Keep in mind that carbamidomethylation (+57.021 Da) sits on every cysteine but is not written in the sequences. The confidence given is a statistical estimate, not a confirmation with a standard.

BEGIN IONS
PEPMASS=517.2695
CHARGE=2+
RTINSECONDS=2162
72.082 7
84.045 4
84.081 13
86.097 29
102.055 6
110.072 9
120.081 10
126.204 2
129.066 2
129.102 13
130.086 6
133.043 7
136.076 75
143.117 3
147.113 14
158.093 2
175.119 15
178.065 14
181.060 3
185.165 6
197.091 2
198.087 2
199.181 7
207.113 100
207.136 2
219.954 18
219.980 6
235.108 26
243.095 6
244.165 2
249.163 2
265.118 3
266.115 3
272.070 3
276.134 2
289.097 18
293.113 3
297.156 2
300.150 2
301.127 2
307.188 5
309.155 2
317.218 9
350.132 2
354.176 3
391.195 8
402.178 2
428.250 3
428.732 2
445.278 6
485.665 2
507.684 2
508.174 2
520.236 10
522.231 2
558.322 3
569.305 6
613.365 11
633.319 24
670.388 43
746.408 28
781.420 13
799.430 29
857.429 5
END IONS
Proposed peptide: AYEGPAQGIK
Confidence: confident, 99%
Other candidates: none
Formula: C46H72N12O15; Calculated mass: 1032.5240 Da; Error: +0.4 ppm; Explained intensity: 62%; Cleavages seen: 6 of 9; Taxon: Drosophila melanogaster; Measured neutral mass: 1032.524 Da
Marked peaks:
mz,ion
207.113,a2
136.076,imm Y
670.388,y7
799.430,y8
86.097,imm L/I
235.108,b2
147.113,y1
84.081,imm K-NH3
129.102,y1-H2O
781.420,y8-H2O
613.365,y6
317.218,y3
130.086,y1-NH3
102.055,imm E
445.278,y4
307.188,y6²⁺
84.045,imm E-H2O
428.250,y4-NH3
354.176,int(GPAQ)
293.113,int(YE)
265.118,int(YE-CO)
297.156,int(PAQ)
350.132,int(YEG)

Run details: Sample source (organism): Drosophila melanogaster. Recorded for this sample: material: flight muscle. Enzymatic digestion was performed using trypsin. These are HCD spectra acquired on Q Exactive HF.